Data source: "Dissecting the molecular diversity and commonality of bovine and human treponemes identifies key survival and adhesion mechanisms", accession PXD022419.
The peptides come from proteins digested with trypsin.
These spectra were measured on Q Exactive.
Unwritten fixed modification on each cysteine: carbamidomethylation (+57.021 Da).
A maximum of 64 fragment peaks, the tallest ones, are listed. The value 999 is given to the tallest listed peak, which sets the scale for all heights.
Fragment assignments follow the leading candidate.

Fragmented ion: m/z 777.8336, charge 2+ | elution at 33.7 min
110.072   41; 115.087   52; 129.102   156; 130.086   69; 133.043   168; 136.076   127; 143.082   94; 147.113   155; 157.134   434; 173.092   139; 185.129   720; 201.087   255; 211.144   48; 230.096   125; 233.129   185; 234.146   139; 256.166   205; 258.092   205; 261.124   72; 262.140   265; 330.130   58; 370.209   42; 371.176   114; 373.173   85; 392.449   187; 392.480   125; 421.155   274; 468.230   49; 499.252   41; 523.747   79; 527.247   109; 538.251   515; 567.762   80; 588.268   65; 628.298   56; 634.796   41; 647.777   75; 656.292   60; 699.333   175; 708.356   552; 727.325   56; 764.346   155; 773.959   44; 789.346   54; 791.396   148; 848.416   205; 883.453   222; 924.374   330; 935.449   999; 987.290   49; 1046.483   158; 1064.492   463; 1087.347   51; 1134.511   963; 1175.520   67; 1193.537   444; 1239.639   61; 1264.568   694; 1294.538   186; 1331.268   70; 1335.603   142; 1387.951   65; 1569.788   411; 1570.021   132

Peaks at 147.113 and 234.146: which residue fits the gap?
A difference of 87.033 is observed; it matches serine (S), residue mass 87.032.

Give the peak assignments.
y1 (147.113), y2 (234.146), y7 (764.346), y8 (924.374), y10 (1134.511), y10^2+ (567.762), y11 (1294.538), y11^2+ (647.777), b2 (261.124), b3 (421.155), y1-H2O (129.102), y1-NH3 (130.086), a2 (233.129), internal-CPI (371.176), internal-PCPI (468.230), Imm-C(cam) (133.043), Imm-Y (136.076)

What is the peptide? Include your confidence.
{"YPCPICGENTESK": "confident, 99%"}

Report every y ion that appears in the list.
y1, y2, y7, y8, y10 and y11.